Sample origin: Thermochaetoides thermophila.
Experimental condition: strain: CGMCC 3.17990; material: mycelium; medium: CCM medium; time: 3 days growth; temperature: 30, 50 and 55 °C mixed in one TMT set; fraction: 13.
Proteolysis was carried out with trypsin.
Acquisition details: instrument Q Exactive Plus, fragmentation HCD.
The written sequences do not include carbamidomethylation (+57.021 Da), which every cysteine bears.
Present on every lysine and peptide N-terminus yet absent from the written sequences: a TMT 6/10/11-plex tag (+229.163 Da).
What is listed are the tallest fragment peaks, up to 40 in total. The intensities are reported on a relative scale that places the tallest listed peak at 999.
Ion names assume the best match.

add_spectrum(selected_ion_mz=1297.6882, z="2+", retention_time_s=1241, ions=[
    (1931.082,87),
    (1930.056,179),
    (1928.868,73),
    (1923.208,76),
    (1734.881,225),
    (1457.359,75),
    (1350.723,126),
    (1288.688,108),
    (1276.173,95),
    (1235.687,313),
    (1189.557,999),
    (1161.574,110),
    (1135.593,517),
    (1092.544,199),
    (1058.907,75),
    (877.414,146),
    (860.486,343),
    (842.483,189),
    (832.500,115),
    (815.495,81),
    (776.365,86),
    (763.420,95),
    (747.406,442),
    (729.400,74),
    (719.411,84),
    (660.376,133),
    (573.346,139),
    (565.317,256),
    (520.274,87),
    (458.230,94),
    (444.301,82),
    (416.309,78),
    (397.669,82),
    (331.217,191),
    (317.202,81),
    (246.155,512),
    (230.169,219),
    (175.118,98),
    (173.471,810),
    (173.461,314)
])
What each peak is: 175.118 [y1]; 246.155 [y2]; 458.230 [y4]; 815.495 [y5]; 1235.687 [y9]; 1350.723 [y10]; 1734.881 [y14]; 331.217 [b1]; 444.301 [b2]; 573.346 [b3]; 660.376 [b4]; 747.406 [b5]; 860.486 [b6]; 729.400 [b5-H2O]; 842.483 [b6-H2O]; 416.309 [a2]; 719.411 [a5]; 832.500 [a6]; 1288.688 [precursor-H2O++]; 230.169 [intact tag]
Top candidate: TIESSIPATDDSGYLKPDAR
Estimated probability: 99%
Chemical formula: C107[13C]8H186N26[15N]2O39
Mass error: -0.9 ppm
Intensity explained: 45%
Cleavages seen: 12 of 19
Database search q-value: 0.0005
Precursor neutral mass: 2593.362 Da
Stretches of unproven order: P7-D10, S12-L15, P17-D18